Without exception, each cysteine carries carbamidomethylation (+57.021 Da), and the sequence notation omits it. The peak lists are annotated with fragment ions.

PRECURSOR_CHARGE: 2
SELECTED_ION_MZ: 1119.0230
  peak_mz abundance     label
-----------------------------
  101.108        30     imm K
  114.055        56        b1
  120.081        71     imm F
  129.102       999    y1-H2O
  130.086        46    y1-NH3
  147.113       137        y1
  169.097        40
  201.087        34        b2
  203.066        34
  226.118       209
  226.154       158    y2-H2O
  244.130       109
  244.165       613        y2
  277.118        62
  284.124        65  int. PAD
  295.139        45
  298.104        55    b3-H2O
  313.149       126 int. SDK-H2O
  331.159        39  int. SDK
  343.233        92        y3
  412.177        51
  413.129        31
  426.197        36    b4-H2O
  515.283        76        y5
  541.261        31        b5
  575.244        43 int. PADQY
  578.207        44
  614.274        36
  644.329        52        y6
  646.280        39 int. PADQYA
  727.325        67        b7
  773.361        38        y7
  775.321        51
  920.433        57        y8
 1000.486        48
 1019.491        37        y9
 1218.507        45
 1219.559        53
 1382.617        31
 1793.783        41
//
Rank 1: [Acetyl]-ASDKPADQYAEVFEEGDVPK
Confidence in the match: 0.90
Modified residues: acetylation on the N-terminus
Molecular formula: C98H145N23O37
Theoretical neutral mass: 2236.0172 Da
Mass error: +6.4 ppm
Bonds covered: 12 of 19
Protein: Pyruvate carboxylase (suc, Q7SHV6)
Location: 2-21
Precursor neutral mass: 2236.031 Da

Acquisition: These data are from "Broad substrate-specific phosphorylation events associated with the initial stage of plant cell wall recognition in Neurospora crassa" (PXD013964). Origin (species): Neurospora crassa. Sample details: strain: FGSC 2489; genotype: wild type; medium: Vogel's salts, pre-grown on 2% sucrose; treatment: glucomannodextrins; dose: 2 mM; time: 2 minute. Enzymatic digestion was performed using trypsin. The instrument used was Q Exactive.